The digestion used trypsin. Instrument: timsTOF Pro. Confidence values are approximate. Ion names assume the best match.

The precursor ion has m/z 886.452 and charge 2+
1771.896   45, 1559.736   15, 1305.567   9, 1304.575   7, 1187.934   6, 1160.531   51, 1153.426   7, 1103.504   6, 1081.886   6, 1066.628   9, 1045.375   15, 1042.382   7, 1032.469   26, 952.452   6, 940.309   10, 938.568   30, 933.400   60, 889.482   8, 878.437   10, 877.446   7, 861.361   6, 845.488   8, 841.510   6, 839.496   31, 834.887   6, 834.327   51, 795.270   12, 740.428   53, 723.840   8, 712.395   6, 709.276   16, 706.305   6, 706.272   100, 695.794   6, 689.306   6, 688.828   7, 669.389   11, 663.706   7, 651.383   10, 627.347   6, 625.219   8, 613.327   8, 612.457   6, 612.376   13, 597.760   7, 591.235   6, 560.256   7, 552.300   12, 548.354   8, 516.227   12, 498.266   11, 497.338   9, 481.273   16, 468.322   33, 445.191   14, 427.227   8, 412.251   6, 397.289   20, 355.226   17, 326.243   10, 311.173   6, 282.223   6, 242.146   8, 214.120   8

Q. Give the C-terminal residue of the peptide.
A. Arginine, symbol R.

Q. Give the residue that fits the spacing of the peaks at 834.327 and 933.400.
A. Peak-to-peak difference 99.073; matches valine (V), residue mass 99.068.

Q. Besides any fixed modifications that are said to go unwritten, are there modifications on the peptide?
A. Yes, the following: carbamidomethylation on C14 and carbamidomethylation on C17.

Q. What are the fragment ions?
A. y6 (706.272), y7 +Q (834.327), y8 +V (933.400), y9 +V (1032.469), y10 +A (1103.504), y11 +G (1160.531), y13 +GS (1304.575), y15^2+ +AA (723.840), y16 +I (1559.736), b3 +VLI (326.243), b5 +AA (468.322), b7 +GS (612.376), b8 +G (669.389), b9 +A (740.428), b10 +V (839.496), b11 +V (938.568), b12 +Q (1066.628), b8-18 (651.383), precursor-18^2+ (877.446), precursor (1771.896), y13 13C (1305.567)

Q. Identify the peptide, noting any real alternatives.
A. VLIAAGSGAVVQPC[+57.0215]GGC[+57.0215]R
Confidence: 99%